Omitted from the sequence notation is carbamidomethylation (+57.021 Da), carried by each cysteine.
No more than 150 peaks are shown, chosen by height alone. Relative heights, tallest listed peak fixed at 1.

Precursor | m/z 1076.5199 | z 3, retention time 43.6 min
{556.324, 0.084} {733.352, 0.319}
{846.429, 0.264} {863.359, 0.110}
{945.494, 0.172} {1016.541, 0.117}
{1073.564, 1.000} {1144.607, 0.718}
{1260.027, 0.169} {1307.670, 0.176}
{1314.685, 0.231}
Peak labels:
733.352  y6
846.429  y7
945.494  y8
1016.541  y9
1073.564  y10
1144.607  y11
1314.685  y13
863.359  b8-H2O
Sequence: TFSTEDEAIQLANDSQYGLAGAVLSNDLER (prob. 60%)
Precursor neutral mass: 3226.538 Da

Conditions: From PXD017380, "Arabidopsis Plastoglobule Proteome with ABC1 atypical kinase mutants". Source species: Arabidopsis thaliana. Thylakoids pelleted from leaf homogenate; plastoglobules released by sonication and floated on sucrose, lyophilized; SDS-PAGE, lanes cut into 7 or 9 slices, in-gel trypsin digestion; label-free nano-LC-MS/MS on Q Exactive. Proteins were cut into peptides with trypsin. Instrument = Q Exactive.